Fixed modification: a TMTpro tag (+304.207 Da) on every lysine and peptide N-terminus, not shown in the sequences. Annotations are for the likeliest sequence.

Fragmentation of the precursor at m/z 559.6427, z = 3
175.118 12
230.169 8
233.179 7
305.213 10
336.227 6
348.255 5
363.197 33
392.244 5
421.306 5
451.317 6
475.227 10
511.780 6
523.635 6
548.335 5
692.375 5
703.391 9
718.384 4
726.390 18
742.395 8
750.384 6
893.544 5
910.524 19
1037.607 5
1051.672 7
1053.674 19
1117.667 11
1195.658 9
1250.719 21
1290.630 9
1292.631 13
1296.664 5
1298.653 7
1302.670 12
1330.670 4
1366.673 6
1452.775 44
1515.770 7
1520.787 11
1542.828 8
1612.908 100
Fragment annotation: 175.12 -> y1 +R; 363.20 -> y3 +TS; 910.52 -> y5 +KD; 392.24 -> b1 +S; 703.39 -> b4-CH4SO; 1250.72 -> b6-CH4SO; 305.21 -> tag ion
Possible identities:
* SM[Oxidation]LDKDTSR: 0.90
Mods: oxidation on M2
Elemental formula: C57[13C]14H123N15[15N]4O24S
Monoisotopic mass: 1675.9060 Da
Error: +0.2 ppm
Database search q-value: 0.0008
From protein: Transport and Golgi organization 2 homolog (Tango2, P54797)
Measured neutral mass: 1675.906 Da

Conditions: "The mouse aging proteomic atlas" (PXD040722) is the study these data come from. Sample from Mus musculus. Conditions of this sample: strain: C57BL/6J; genotype: wild type; mixed in run: ages 6, 15, 24 and 30 months. The digest was prepared with trypsin. The mass spectrometer used for acquisition was Orbitrap Fusion Lumos.